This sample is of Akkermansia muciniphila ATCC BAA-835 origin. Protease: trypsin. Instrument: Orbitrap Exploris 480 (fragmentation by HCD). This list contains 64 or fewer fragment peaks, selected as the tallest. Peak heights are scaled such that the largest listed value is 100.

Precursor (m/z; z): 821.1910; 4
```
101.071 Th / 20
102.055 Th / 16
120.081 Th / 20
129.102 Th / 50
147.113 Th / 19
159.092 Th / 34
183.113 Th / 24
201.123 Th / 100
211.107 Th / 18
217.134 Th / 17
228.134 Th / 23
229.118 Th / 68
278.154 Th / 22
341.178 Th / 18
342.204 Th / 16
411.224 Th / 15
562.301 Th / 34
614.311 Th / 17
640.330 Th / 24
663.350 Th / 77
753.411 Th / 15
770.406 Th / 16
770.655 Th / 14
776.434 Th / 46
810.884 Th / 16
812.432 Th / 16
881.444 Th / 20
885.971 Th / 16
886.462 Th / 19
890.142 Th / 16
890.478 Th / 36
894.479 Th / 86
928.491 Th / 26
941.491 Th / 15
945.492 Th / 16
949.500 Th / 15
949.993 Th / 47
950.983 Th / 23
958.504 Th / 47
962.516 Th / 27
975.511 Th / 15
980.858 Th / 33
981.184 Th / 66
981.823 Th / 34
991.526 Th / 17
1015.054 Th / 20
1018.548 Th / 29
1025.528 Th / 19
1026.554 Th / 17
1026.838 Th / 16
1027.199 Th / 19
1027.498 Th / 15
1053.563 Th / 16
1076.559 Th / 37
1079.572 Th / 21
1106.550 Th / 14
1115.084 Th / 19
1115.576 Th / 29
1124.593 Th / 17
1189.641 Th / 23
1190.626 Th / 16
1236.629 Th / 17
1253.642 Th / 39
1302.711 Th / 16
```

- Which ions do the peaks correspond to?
  147.11 -> y1 +K; 278.15 -> y2 +M; 562.30 -> y5 +GQV; 663.35 -> y6 +T; 776.43 -> y7 +L; 962.52 -> y8 +W; 1076.56 -> y9 +N; 1189.64 -> y10 +L; 1302.71 -> y11 +L; 894.48 -> y16(2+); 958.50 -> y17(2+) +Q; 1015.05 -> y18(2+) +I; 1079.57 -> y19(2+) +E; 1115.08 -> y20(2+) +A; 890.14 -> y24(3+); 980.86 -> y27(3+) +SAN; 1018.55 -> y28(3+) +I; 229.12 -> b2 +EV; 342.20 -> b3 +I; 614.31 -> b6 +SAN; 1053.56 -> b10; 1124.59 -> b11 +A; 1253.64 -> b12 +E; 129.10 -> y1-H2O; 945.49 -> y8-NH3; 885.97 -> y16-NH3(2+); 949.50 -> y17-H2O(2+); 949.99 -> y17-NH3(2+); 211.11 -> b2-H2O; 411.22 -> b4-H2O; 1236.63 -> b12-NH3; 102.06 -> a1; 201.12 -> a2; 228.13 -> int. LN; 640.33 -> int. PDKVAE; 101.07 -> imm. Q; 159.09 -> imm. W; 890.48 -> y24(3+) M+1; 981.18 -> y27(3+) M+1

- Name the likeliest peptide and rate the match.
  EVISANPDKVAEIQGGNEKLLNWLTGQVMK - 90%

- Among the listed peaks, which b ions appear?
  b2, b3, b6, b10, b11 and b12.

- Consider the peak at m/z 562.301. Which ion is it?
  The m/z 562.301 peak is y5, meaning the last 5 residues (GQVMK), charge 1+.

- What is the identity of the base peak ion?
  Peak m/z 201.123 -> a2: the first 2 residues (EV), charge 1+, minus CO.

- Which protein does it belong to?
  Aspartyl/glutamyl-tRNA(Asn/Gln) amidotransferase subunit B (gatB, B2UMA7), residues 437 to 466.